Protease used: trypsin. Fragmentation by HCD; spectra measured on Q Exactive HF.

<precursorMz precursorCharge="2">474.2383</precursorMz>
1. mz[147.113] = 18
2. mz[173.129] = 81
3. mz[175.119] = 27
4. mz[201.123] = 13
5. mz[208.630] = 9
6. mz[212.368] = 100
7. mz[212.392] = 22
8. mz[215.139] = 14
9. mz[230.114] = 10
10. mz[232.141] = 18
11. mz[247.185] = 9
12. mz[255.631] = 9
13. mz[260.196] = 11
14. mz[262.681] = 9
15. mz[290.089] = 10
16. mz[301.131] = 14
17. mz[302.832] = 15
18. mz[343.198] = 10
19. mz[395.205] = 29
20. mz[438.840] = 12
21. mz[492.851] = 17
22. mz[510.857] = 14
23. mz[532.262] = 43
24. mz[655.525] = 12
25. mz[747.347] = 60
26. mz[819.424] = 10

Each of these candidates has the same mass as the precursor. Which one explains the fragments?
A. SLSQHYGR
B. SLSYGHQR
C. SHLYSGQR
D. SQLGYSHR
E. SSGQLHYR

A
Matched b and y ions: 6 for A, 3 for B, 1 for C, 1 for D and 1 for E.

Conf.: firm, 99%
Explained peaks: [(175.12, "y1"), (232.14, "y2"), (395.21, "y3"), (532.26, "y4"), (747.35, "y6"), (201.12, "b2"), (173.13, "a2"), (301.13, "internal HY")]